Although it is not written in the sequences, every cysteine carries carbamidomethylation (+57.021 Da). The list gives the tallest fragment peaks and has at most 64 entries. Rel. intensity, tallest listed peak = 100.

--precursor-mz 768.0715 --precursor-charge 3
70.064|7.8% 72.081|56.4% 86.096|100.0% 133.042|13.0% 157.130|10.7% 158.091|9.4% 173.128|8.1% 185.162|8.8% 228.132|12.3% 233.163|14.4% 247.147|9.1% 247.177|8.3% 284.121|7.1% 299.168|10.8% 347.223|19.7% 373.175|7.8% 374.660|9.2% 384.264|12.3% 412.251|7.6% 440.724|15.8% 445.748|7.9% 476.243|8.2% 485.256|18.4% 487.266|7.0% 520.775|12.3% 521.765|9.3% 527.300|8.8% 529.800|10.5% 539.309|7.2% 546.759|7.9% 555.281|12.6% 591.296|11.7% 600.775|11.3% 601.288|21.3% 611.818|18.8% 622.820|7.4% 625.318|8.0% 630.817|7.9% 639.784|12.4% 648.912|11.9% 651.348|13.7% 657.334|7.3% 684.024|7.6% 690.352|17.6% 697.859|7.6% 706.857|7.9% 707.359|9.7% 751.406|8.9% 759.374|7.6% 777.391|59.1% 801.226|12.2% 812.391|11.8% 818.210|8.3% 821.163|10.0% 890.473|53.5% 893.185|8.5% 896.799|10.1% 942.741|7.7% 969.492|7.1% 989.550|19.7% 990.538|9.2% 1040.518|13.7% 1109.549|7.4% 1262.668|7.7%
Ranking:
1. INAINAATEAACLVLSVDETVK: 90%
Modifications: only the fixed ones
Error: +1.8 ppm
Share of listed intensity explained: 50%
Bonds covered: 11 of 21
From protein: T-complex protein 1 subunit eta (L484_018697, W9S7B2)
Residues: 580-601
Measured neutral mass: 2301.193 Da
Order taken from the database: I1-N2, N5-A10, C12-L13, D18-E19, T20-K22
What each peak is:
  72.081 immonium V
  86.096 immonium L/I
  133.042 immonium C(cam)
  228.132 b2
  299.168 b3
  347.223 y3
  412.251 b4
  445.748 y8++
  591.296 y5
  622.820 y11-H2O++
  651.348 b7-NH3
  690.352 y6
  751.406 b8-H2O
  759.374 y7-H2O
  777.391 y7
  890.473 y8
  969.492 b10
  989.550 y9
  1040.518 b11
  1262.668 y11

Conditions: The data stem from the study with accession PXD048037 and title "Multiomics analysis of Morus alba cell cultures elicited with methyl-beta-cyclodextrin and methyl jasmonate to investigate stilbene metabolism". The sample was sourced from Morus alba. Experimental condition: material: suspension culture cells; extract: total protein, phenol extraction, tryptic digest; time: 72 h. Proteins were subjected to digestion with trypsin. MS2 spectra: CID, acquired on 6550 iFunnel Q-TOF LC/MS.